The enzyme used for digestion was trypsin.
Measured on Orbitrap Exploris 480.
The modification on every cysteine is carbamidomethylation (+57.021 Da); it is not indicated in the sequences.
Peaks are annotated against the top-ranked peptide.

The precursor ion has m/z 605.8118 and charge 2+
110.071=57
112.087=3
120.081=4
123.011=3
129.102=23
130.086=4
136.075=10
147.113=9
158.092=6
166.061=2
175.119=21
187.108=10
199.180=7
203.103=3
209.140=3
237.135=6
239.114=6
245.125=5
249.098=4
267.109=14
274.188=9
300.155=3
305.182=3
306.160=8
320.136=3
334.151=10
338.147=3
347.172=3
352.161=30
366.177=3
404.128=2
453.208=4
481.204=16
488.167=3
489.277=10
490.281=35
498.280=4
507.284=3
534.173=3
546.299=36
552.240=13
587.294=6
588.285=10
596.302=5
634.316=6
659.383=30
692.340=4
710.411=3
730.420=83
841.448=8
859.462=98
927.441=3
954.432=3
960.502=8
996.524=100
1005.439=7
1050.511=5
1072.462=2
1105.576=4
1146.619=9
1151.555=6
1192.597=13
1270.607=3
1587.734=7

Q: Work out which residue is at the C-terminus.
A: Arginine (R)

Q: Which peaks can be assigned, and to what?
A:
175.119 y(1)
489.277 y(4)
546.299 y(5)
659.383 y(6)
730.420 y(7)
859.462 y(8)
996.524 y(9)
352.161 b(3)
481.204 b(4)
552.240 b(5)
158.092 y(1)-NH3
245.125 y(2)-NH3
841.448 y(8)-H2O
334.151 b(3)-H2O
187.108 a(2)
453.208 a(4)
209.140 internal-VH-CO
237.135 internal-VH
239.114 internal-HE-CO
249.098 internal-HE-H2O
267.109 internal-HE
320.136 internal-HEA-H2O
338.147 internal-HEA
366.177 internal-VHE
110.071 Imm-H
112.087 Imm-R-NH3

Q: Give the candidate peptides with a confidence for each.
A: DVHEALGINSR (confident, 99%)

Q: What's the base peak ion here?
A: m/z 996.524 is assigned as y(9), that is, the last 9 residues (HEALGINSR), charge 1+.